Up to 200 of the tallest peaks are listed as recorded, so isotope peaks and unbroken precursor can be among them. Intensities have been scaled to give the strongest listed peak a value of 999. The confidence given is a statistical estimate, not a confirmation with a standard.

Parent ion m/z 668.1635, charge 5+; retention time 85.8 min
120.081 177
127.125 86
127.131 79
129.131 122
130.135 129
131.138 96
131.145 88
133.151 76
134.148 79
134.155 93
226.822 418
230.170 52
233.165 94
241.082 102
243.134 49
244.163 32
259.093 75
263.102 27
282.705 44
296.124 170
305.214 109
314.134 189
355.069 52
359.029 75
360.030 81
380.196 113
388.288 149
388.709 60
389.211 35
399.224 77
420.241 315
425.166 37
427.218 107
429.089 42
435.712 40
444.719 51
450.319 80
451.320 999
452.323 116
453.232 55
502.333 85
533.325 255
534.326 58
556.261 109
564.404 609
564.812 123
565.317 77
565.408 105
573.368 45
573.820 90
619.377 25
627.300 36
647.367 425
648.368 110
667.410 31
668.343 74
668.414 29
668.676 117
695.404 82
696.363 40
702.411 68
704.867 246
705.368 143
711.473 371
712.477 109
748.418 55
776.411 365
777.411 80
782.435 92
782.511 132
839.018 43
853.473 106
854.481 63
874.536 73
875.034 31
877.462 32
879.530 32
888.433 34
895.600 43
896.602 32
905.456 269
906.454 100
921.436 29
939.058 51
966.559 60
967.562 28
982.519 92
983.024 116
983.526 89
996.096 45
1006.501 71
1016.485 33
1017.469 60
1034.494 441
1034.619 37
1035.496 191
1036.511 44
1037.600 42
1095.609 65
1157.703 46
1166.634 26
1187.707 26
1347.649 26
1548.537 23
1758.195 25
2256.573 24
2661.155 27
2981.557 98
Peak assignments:
ion	m/z
y1 +K[TMTpro]	451.320
y2 +I	564.404
y2^2	282.705
y3 +F	711.473
y4 +A	782.511
y5 +L	895.600
y7 +FD	1157.703
y9^2 +SK[TMTpro]	839.018
y10^2 +A	874.536
y11^2 +E	939.058
b1 +[TMTpro]-D	420.241
b2 +L	533.325
b3 +N	647.367
b4 +E	776.411
b5 +E	905.456
b6 +E	1034.494
b5-NH3	888.433
b6-H2O	1016.485
b6-NH3	1017.469
a3	619.377
a4	748.418
a5	877.462
a6	1006.501
internal EE-H2O	241.082
internal EI	243.134
internal EE	259.093
internal FD	263.102
internal EPS-H2O	296.124
internal EPS	314.134
internal PSEI	427.218
internal PSEIE	556.261
internal PSEIEA	627.300
internal SK[TMTpro]F	667.410
internal K[TMTpro]FD	695.404
internal SK[TMTpro]FD	782.435
imm(F)	120.081
cleaved tag	305.214
reporter	127.125
reporter	127.131
reporter	129.131
reporter	130.135
reporter	131.138
reporter	131.145
reporter	133.151
reporter	134.148
reporter	134.155
y1+i	452.323
b2+i	534.326
y2+i	565.408
b3+i	648.368
y3+i	712.477
b4+i	777.411
y10^2+i	875.034
y5+i	896.602
b5+i	906.454
b6+i	1035.496
Candidate: [TMTpro]-DLNEEEPSEIEASK[TMTpro]FDLAFIK[TMTpro]
Confidence: near certain
Modifications: a TMTpro tag on the N-terminus, a TMTpro tag on K14 and a TMTpro tag on K21
Molecular formula: C132[13C]21H241N27[15N]6O48
Calculated monoisotopic mass: 3335.7958 Da
Bonds covered: 15 of 20
Taxon: Bdellovibrio bacteriovorus
Precursor neutral mass: 3335.781 Da

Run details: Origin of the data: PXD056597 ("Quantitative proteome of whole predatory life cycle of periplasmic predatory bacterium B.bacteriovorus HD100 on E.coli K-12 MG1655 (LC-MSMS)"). The sample originates from Bdellovibrio bacteriovorus HD100. The sample: strain: HD100 and K-12 MG1655; material: cell pellet; genotype: wild type; medium: Ca/HEPES buffer. Cleaved with trypsin. Acquired on Orbitrap Fusion Lumos.